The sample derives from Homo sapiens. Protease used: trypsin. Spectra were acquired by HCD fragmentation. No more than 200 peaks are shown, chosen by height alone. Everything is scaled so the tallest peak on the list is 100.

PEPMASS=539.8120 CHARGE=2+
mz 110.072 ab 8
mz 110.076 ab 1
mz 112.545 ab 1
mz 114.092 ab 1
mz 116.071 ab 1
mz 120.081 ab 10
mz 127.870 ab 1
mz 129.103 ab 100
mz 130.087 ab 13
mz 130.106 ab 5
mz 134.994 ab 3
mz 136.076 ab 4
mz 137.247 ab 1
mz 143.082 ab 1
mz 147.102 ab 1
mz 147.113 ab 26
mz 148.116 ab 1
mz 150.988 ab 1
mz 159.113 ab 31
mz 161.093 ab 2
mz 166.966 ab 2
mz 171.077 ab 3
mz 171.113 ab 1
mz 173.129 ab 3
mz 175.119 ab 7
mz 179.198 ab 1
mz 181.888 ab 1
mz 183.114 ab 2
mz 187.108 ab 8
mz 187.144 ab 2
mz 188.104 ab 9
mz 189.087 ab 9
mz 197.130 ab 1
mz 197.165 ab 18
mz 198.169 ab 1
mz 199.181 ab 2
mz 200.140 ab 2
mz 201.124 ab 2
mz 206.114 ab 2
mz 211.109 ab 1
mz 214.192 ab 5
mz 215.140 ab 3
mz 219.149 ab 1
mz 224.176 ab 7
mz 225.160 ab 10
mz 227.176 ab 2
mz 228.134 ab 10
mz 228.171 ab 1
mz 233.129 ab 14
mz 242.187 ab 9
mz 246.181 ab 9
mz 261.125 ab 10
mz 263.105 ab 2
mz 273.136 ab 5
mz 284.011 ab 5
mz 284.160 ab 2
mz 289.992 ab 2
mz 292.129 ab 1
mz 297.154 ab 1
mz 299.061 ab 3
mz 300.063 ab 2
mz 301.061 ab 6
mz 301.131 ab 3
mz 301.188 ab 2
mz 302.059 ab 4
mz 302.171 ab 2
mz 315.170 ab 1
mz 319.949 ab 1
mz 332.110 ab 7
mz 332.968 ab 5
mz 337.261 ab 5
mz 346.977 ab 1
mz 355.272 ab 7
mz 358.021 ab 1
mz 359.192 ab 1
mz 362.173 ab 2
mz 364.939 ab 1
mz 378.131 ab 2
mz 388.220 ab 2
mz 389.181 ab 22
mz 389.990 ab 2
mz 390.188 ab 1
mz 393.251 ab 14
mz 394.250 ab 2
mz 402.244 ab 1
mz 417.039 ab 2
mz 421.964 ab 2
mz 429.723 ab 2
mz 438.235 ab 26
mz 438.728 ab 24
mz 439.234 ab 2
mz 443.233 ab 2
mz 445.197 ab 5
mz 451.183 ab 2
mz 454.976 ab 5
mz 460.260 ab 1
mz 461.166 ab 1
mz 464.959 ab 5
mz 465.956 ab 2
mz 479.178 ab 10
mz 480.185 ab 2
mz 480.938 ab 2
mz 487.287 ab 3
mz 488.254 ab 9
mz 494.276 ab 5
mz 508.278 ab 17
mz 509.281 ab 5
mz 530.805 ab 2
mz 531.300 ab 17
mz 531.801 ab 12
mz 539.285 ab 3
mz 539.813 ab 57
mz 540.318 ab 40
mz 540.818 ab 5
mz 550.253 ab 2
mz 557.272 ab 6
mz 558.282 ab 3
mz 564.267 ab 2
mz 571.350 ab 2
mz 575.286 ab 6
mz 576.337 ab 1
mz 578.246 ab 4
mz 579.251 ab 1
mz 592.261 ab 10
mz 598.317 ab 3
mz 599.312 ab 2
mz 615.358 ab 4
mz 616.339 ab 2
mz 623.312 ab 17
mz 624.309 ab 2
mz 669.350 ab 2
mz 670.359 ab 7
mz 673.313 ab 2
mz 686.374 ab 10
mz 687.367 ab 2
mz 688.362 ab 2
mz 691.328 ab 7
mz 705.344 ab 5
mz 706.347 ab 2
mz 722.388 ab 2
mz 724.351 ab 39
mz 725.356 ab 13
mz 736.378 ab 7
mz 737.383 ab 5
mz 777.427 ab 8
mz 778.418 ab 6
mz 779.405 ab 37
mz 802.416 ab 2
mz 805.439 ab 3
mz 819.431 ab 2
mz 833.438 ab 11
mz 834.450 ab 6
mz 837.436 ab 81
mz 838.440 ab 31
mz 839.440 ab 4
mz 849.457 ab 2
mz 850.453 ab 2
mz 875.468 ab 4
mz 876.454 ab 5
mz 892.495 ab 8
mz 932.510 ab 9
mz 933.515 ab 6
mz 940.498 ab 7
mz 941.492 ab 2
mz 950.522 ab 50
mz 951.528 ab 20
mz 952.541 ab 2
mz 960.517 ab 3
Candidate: KLITDDFVK, 0.99
Modifications: none | Formula: C50H83N11O15 | Error: +2.3 ppm | Matched intensity: 57% | Cleavages seen: 8 of 8 | Protein match: Melanoma-associated antigen D4 (MAGED4, Q96JG8) | Location: 547-555 | Species: Homo sapiens | Observed mass: 1077.609 Da | Order taken from the database: none
Annotated peaks: y1-H2O (129.10), y7 (837.44), precursor^2 (539.81), y8 (950.52), precursor^2 M+1 (540.32), y6 (724.35), y7 M+1 (838.44), y1 (147.11), y8 M+1 (951.53), y4 (508.28), y5 (623.31), precursor-NH3^2 (531.30), y3 (393.25), y1-NH3 (130.09), y6 M+1 (725.36), precursor-NH3^2 M+1 (531.80), b7 (833.44), b6 (686.37), TDDF internal (479.18), b2-NH3 (225.16), Imm-F (120.08), y2 (246.18), b8 (932.51), b2 (242.19), b3 (355.27), TDD internal (332.11), b2-H2O (224.18), b8 M+1 (933.52), precursor^2 M+2 (540.82), ITDD internal (445.20), y1-H2O M+1 (130.11), a2 (214.19), y4 M+1 (509.28), b3-H2O (337.26), y7 M+2 (839.44), y7-H2O (819.43), DFV internal (362.17), precursor-H2O^2 (530.81), b5 (571.35), DDF internal (378.13), b6-NH3 (669.35), TDDF internal M+1 (480.19), y2-H2O (228.17), y1 M+1 (148.12)